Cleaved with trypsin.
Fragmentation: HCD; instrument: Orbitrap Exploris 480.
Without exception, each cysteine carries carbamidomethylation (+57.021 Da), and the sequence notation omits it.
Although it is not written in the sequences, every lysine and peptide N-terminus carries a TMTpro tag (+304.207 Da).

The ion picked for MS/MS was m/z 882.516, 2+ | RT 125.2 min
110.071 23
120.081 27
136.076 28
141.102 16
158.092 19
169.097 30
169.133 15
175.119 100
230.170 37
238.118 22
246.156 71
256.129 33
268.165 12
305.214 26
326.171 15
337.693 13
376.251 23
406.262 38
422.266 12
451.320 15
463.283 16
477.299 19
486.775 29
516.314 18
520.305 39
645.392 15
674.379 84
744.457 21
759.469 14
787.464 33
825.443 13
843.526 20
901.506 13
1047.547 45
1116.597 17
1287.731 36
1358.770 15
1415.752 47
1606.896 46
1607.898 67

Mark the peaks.
175.119: y1; 406.262: b1; 1287.731: y11; 136.076: immonium Y; 305.214: intact tag; 744.457: b5; 843.526: b6; 477.299: b2; 158.092: y1-NH3; 516.314: y4; 645.392: b4; 1358.770: y12; 268.165: internal PAV

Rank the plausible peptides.
TAPAVVYIEILDR [confident, 99%]
Another precursor seems to contribute: ASGPGLNASGIPASLPVEFTIDAR, 3+, precursor 882.15. Ions: 246.156: y2; 463.283: b2; 520.305: b3; 674.379: b5; 787.464: b6; 901.506: b7; 1047.547: y9; 1116.597: b10; 1415.752: y13